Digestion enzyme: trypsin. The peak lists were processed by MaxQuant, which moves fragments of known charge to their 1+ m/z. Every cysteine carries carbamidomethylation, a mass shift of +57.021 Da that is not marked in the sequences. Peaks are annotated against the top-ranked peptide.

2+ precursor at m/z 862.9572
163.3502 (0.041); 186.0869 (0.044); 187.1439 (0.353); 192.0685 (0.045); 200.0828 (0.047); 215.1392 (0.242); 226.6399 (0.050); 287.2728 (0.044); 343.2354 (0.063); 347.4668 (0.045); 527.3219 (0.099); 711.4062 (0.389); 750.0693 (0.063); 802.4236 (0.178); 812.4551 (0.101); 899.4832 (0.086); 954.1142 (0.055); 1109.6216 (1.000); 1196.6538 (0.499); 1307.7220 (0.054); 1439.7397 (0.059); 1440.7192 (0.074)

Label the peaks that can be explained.
343.2354 -> y3 +PVK | 527.3219 -> y5 +PS | 711.4062 -> y7 +PS | 812.4551 -> y8 +T | 899.4832 -> y9 +S | 1109.6216 -> y11 +PL | 1196.6538 -> y12 +S | 1439.7397 -> y14 +NE | 215.1392 -> b2 +TL | 187.1439 -> a2 | 186.0869 -> internal-AN

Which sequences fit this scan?
TLANESPLSTPSPSPVK - confident

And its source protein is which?
Cyclin-dependent kinase 12 (LOC113492083, A0A7E5VA88, Trichoplusia ni), residues 388 to 404.

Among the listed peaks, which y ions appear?
y3, y5, y7, y8, y9, y11, y12 and y14.